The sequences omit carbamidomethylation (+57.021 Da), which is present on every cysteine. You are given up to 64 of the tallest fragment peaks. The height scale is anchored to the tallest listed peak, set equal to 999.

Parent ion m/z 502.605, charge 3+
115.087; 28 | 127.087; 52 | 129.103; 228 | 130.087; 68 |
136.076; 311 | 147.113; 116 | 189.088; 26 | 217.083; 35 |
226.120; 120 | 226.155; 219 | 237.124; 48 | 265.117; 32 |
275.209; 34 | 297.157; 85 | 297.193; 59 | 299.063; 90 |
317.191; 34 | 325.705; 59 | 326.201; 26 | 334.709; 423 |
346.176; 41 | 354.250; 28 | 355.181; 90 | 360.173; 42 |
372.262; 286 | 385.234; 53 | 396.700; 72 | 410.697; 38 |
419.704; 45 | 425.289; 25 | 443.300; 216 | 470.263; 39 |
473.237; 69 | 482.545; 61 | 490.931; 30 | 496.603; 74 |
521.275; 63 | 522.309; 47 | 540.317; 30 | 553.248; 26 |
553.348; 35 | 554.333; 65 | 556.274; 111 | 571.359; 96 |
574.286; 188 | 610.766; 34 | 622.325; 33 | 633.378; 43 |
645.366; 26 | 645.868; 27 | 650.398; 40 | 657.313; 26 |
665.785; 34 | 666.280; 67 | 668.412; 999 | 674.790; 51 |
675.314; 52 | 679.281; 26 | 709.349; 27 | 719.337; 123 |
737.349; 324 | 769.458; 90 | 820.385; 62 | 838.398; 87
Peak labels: 668.41 y6, 334.71 y6^2, 737.35 b7, 136.08 imm. Y, 372.26 y3, 129.10 y1-H2O, 226.16 PK internal, 443.30 y4, 574.29 b6, 719.34 b7-H2O, 226.12 PQ internal, 147.11 y1, 556.27 b6-H2O, 571.36 y5, 769.46 y7, 838.40 b8, 297.16 PQA internal, 496.60 precursor-H2O^3, 473.24 b5, 130.09 y1-NH3, 554.33 y5-NH3, 820.39 b8-H2O, 297.19 APK internal, 385.23 y7^2, 237.12 b5^2, 522.31 PQAPK internal, 419.70 b8^2, 360.17 b7-H2O^2, 410.70 b8-H2O^2, 217.08 b2, 275.21 y2, 354.25 y3-H2O, 645.87 y12^2 iso1, 645.37 y12^2, 189.09 a2, 425.29 y4-H2O
Matches:
  TDKGATYTPQAPKK (prob. 0.99)
PTMs: none
Elemental formula: C66H108N18O22
Theoretical neutral mass: 1504.7886 Da
Backbone bonds with an ion: 10 of 13
Protein's organism: Homo sapiens
Precursor neutral mass: 1504.793 Da

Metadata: Origin (species): Homo sapiens. Protease for the digest: trypsin. Ion dissociation was performed by HCD.